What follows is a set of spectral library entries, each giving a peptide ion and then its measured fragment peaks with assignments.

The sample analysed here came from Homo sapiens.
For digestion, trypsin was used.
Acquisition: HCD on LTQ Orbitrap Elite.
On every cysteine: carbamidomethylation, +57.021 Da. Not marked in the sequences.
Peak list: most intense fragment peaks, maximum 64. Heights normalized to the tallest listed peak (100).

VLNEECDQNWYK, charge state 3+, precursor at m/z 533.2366
120.080:17
129.066:9
129.102:38 <y1-H2O+>
130.065:30
130.086:48 <y1-NH3+>
133.043:82 <C(cam) immonium>
136.076:57 <Y immonium>
147.113:90 <y1+>
159.091:85 <W immonium>
175.118:9
181.060:9
185.055:12
185.165:100 <a2+>
213.160:49 <b2+>
216.098:25 <NE-CO internal>
226.082:27 <NE-H2O internal>
228.133:17 <LN internal>
235.118:9
241.081:8
243.108:8 <QN internal>
244.093:66 <NE internal>
253.128:14
272.068:8
273.134:13 <NW-CO internal>
276.065:17 <CD internal>
292.166:8 <y2-H2O+>
299.660:8
301.129:16 <NW internal>
310.176:76 <y2+>
322.154:12
327.202:33 <b3+>
355.123:8 <NEE-H2O internal>
357.178:8 <LNE internal>
373.133:27 <NEE internal>
384.164:9
404.123:8 <CDQ internal>
412.162:11
456.244:32 <b4+>
464.193:8 <NWY internal>
469.196:8
477.251:18
486.217:7 <LNEE internal>
496.254:38 <y3+>
505.282:11
568.262:9 <b5-NH3+>
585.288:17 <b5+>
587.296:9
593.268:14 <y4-NH3+>
610.297:60 <y4+>
611.292:18
627.356:8
645.365:7
689.323:16
720.343:9
721.332:61 <y5-NH3+>
738.361:25 <y5+>
739.352:12
798.397:10
836.352:14 <y6-NH3+>
853.383:33 <y6+>
856.453:17
1013.426:18
1014.412:11
1142.452:9 <y8+>
Probability: 99%

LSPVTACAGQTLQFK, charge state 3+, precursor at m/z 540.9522
129.102:32 <y1-H2O+>
133.043:95 <C(cam) immonium>
147.112:39 <y1+>
169.134:67 <PV-CO internal>
173.129:57 <a2+>
197.128:44 <PV internal>
201.123:39 <b2+>
294.184:34 <y2+>
298.174:58 <b3+>
304.815:28
367.196:22
377.165:26
405.207:28 <y3-NH3+>
416.751:25
438.232:31 <y8-NH3++>
535.321:37 <y4+>
551.318:35 <b6-H2O+>
629.255:26
636.365:100 <y5+>
803.440:32 <y7-H2O+>
821.445:41 <y7+>
892.477:36 <y8+>
Probability: 99%

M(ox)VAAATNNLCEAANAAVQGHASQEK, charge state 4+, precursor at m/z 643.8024
120.080:78
129.102:54 <y1-H2O+>
129.852:19
130.086:29 <y1-NH3+>
133.042:87 <C(cam) immonium>
136.075:42
143.081:22 <AA internal>
147.112:49 <y1+>
175.119:23
183.113:20 <b2-CH4SO+>
186.087:24 <AN internal>
187.143:22
219.115:65 <a2+>
245.540:19
247.110:46 <b2+>
257.124:34 <AAN internal>
290.078:43 <CE internal>
313.111:23
318.147:36 <b3+>
361.116:58 <CEA internal>
395.180:25
432.150:20 <CEAA internal>
439.197:22
460.219:39 <b5+>
469.220:47
471.216:23
491.249:47 <y4+>
525.245:30
527.768:19 <y10++>
543.257:27 <b6-H2O+>
562.278:46 <y5+>
564.283:23
601.331:24
611.301:20 <y12-H2O++>
620.311:25 <y12++>
623.668:20
625.307:55
626.298:28
638.312:21
655.819:22 <y13++>
656.324:40
658.288:20 <b7-NH3+>
675.303:24 <b7+>
691.343:30 <y14++>
691.843:32 <y14++ isotope>
751.408:30
754.341:24
755.861:45 <y15++>
756.361:100 <y7+>
772.334:31 <b8-NH3+>
789.352:55 <b8+>
827.864:31
836.379:24
863.529:27
866.406:25 <y8-H2O+>
867.390:49 <y8-NH3+>
868.399:53 <y8-NH3+ isotope>
884.421:79 <y8+>
902.433:28 <b9+>
983.481:62 <y9+>
1054.521:68 <y10+>
1125.551:37 <y11+>
1239.603:29 <y12+>
1899.207:21
Probability: 99%